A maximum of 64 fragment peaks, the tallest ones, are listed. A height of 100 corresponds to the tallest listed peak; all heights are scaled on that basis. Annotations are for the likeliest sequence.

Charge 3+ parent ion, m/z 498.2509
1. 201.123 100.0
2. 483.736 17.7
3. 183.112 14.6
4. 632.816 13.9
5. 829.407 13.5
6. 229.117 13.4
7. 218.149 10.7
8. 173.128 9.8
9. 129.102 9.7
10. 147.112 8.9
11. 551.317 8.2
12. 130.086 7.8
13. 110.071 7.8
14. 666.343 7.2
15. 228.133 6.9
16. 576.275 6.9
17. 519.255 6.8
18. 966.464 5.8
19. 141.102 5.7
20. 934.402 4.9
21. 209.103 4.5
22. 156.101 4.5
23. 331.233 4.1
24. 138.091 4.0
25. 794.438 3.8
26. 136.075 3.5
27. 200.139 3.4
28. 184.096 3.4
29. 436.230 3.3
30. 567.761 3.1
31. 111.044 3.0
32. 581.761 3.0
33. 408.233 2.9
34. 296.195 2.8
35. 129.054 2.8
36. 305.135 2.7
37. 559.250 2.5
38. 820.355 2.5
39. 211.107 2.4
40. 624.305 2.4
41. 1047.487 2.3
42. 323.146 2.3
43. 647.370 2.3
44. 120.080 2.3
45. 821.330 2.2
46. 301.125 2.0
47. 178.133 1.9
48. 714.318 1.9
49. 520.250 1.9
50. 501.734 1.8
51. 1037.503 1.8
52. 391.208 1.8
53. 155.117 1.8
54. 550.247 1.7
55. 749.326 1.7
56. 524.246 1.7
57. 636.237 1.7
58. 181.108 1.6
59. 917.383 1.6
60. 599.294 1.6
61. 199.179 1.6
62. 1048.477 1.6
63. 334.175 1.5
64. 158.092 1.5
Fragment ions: 147.112 [y1 +K], 218.149 [y2 +A], 331.233 [y3 +L], 551.317 [y5 +GY], 666.343 [y6 +D], 829.407 [y7 +Y], 966.464 [y8 +H], 483.736 [y8^2], 1037.503 [y9 +A], 519.255 [y9^2], 576.275 [y10^2 +N], 632.816 [y11^2 +L], 229.117 [b2 +DL], 581.761 [b10^2], 129.102 [y1-H2O], 130.086 [y1-NH3], 200.139 [y2-H2O], 567.761 [y10-NH3^2], 624.305 [y11-NH3^2], 211.107 [b2-H2O], 201.123 [a2], 181.108 [int. AH-CO], 209.103 [int. AH], 228.133 [int. LN], 323.146 [int. NAH], 334.175 [int. GYL], 436.230 [int. LNAH], 110.071 [imm. H], 136.075 [imm. Y]
Peptide matches:
- DLLNAHYDGYLAK (0.99)
Mods: none
Chemical formula: C68H101N17O21
Share of listed intensity explained: 73%
Bond coverage: 10 of 12
Protein: Peptidyl-prolyl cis-trans isomerase FKBP7 (FKBP7, Q9Y680)
Residues: 54-66
Residues whose order the peaks leave open: D1-L2, G9-Y10

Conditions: This one is from Homo sapiens. Fragmentation by HCD.